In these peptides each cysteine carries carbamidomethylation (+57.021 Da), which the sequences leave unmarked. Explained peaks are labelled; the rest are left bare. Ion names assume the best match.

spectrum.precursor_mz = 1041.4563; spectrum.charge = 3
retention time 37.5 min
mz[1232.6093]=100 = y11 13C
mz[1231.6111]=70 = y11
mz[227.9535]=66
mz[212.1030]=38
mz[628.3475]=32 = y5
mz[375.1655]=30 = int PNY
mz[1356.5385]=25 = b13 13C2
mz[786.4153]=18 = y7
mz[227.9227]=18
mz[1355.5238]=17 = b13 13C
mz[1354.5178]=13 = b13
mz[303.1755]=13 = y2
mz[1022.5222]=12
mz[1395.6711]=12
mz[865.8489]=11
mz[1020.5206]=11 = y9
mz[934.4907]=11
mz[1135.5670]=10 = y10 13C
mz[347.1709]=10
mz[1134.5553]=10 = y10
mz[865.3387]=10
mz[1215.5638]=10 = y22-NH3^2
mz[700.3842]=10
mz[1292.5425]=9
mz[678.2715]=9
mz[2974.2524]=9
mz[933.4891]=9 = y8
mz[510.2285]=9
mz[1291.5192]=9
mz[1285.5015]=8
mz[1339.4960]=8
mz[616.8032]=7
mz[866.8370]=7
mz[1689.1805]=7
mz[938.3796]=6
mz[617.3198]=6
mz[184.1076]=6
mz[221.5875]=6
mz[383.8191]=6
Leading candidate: DGPM[+15.9949]CVNHNQGGAPNYYPNSFSAPVEQR
Confidence: 0.90
Mods: oxidation on M4 | Elemental formula: C132H192N40O45S2 | Monoisotopic mass: 3121.3407 Da | Mass error: +2.0 ppm | Bonds covered: 8 of 27 | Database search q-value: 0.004 | Residues whose order the peaks leave open: D1-A13, P14-Y17, S22-A23, P24-E26, Q27-R28

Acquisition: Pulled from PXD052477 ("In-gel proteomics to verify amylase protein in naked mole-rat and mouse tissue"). Species listed for the study: Mus musculus and Heterocephalus glaber. Experimental condition: extract: in-gel tryptic digest. Protease: trypsin. Fragmentation by HCD; spectra measured on Orbitrap Exploris 480.